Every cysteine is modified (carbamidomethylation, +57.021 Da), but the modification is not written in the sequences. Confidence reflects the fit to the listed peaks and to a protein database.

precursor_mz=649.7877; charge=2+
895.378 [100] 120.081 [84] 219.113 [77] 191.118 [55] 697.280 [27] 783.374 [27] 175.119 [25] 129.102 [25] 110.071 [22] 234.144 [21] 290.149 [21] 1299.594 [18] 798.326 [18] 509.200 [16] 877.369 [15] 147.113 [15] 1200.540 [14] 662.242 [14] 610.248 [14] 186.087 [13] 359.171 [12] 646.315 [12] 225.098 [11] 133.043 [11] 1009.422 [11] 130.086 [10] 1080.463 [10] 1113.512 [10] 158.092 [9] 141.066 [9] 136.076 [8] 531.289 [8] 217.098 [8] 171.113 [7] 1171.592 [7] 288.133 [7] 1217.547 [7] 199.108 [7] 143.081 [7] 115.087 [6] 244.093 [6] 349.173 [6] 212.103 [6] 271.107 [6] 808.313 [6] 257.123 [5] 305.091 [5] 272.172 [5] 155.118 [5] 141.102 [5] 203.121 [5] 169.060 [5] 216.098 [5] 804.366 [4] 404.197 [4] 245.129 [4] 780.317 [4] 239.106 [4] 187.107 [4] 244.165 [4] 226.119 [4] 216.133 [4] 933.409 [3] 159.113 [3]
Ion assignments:
y1: 147.113
y2: 234.144
y3: 349.173
y4: 509.200
y5: 610.248
y6: 697.280
y7: 798.326
y8: 895.378
y9: 1009.422
y10: 1080.463
b2: 219.113
b3: 290.149
b4: 404.197
y1-H2O: 129.102
y1-NH3: 130.086
y2-H2O: 216.133
y7-H2O: 780.317
y8-H2O: 877.369
a2: 191.118
int. AA-CO: 115.087
int. AA: 143.081
int. AN-CO: 158.092
int. PT-CO: 171.113
int. AN: 186.087
int. PT: 199.108
int. NP: 212.103
int. AAN: 257.123
int. PTSTCD: 662.242
imm(F): 120.081
imm(C(cam)): 133.043
Interpretation: FAANPTSTCDSK
Certainty: 99%
Modifications: only the fixed ones
Monoisotopic mass: 1297.5609 Da
Precursor mass error: -0.0 ppm
Bond coverage: 10 of 11
Precursor neutral mass: 1297.561 Da

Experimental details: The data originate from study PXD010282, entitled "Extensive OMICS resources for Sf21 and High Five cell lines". Species listed for the study: Spodoptera frugiperda and Trichoplusia ni. Cell pellets lysed by sonication in RapiGest, reduced/alkylated, TCA precipitated, LysC/trypsin digested, HLB desalted, offline high-pH RP fractionation into 10 pooled fractions; nanoLC-MS/MS DDA HCD on Orbitrap Fusion Lumos. Sample details: strain: Sf21; material: cells; extract: tryptic peptides, high pH reversed-phase prefractionated; method: MaxQuant Andromeda peak list, HCD FTMS. Digestion enzyme: trypsin. Multiply charged fragments may be listed at their singly charged m/z, since the data were charge-deconvoluted.